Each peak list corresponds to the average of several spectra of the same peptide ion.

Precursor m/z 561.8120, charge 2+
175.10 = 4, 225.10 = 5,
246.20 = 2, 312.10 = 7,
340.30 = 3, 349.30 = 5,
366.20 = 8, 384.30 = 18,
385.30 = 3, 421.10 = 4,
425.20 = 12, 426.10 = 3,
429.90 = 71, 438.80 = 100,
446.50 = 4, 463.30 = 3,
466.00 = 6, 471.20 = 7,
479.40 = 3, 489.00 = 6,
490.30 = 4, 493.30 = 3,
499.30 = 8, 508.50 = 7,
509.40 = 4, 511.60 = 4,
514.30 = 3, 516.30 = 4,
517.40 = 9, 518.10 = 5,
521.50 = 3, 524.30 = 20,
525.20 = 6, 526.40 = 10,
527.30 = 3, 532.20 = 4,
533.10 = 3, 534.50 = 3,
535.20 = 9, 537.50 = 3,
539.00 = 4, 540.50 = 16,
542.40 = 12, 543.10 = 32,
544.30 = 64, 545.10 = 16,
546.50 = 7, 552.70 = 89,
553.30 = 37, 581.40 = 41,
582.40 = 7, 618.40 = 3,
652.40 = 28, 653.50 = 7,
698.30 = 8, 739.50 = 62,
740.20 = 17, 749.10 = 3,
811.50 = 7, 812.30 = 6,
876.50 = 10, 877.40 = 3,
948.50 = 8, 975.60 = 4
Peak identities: 175.10 is y1, 312.10 is y2, 425.20 is y3, 524.30 is y4, 581.40 is y5, 652.40 is y6, 739.50 is y7, 876.50 is y8, 438.80 is y8 2+, 975.60 is y9, 384.30 is b3, 471.20 is b4, 542.40 is b5, 698.30 is b7, 811.50 is b8, 948.50 is b9, 429.90 is y8-H2O 2+, 366.20 is b3-H2O, 514.30 is a5, 552.70 is precursor-H2O 2+, 385.30 is b3 isotope, 426.10 is y3 isotope, 525.20 is y4 isotope, 582.40 is y5 isotope, 653.50 is y6 isotope, 877.40 is y8 isotope
Leading candidate: FVHSAGVIHR
Estimated confidence: confident, 99%
Chemical formula: C51H79N17O12 | Bond coverage: 9 of 9 | Source protein: Mitogen-activated protein kinase sty1 (sty1, Q09892) | Residues whose order the peaks leave open: none

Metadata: Derived from Schizosaccharomyces pombe. Method used for fragmentation: CID. MS2 resolution: low (0.5 m/z tolerance).